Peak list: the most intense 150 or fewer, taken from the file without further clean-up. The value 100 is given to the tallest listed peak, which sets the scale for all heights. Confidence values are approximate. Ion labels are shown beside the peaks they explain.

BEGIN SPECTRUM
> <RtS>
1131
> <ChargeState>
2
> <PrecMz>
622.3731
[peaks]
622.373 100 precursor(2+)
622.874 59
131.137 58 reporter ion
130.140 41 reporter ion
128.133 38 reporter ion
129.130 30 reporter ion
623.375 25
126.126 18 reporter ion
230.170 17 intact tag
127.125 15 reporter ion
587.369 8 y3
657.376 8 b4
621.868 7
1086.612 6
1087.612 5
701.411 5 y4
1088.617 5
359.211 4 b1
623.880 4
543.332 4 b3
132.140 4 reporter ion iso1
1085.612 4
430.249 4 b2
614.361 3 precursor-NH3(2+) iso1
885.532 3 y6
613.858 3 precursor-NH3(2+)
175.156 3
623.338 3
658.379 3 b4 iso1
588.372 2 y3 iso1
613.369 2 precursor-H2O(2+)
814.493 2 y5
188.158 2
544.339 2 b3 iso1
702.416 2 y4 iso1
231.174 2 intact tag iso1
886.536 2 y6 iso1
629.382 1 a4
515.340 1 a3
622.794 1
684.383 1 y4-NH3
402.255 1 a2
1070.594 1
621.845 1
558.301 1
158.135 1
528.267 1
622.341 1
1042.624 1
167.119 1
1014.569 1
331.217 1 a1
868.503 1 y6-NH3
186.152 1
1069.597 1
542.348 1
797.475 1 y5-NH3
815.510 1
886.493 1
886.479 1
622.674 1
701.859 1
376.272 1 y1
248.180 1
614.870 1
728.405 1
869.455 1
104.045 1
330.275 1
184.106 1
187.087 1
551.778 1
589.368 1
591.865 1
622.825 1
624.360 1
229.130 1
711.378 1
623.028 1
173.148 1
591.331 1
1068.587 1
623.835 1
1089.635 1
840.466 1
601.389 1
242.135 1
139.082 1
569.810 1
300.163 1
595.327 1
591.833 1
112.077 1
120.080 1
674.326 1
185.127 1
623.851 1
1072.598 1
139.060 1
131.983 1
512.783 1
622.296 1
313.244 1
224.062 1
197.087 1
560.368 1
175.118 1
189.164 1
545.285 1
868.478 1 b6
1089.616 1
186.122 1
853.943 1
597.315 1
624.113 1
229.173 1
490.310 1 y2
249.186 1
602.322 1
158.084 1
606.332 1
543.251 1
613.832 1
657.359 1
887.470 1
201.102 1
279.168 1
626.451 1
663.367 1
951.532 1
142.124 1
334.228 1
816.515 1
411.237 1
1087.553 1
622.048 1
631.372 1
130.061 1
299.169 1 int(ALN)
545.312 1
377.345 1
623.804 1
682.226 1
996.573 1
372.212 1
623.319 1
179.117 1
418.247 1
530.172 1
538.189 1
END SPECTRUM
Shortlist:
1) [+229.1629]-EALNPNK[+229.1629], 98%
Modified residues: a TMT 6/10/11-plex tag on the N-terminus and a TMT 6/10/11-plex tag on K7
Calculated monoisotopic mass: 1242.7338 Da
Precursor error: -1.7 ppm
Share of listed intensity explained: 69%
Order not shown by the fragments: none

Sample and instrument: The sample: organism: Haematococcus pluvialis; material: extracellular vesicles from culture medium; treatment: high light (350 µmol/m2/s) and sodium acetate (45 mM) stress; extract: exosome protein extraction kit, tryptic peptides; method: TMT labelling, HPLC fractionation, LC-MS/MS. Peptides were produced with trypsin as the protease.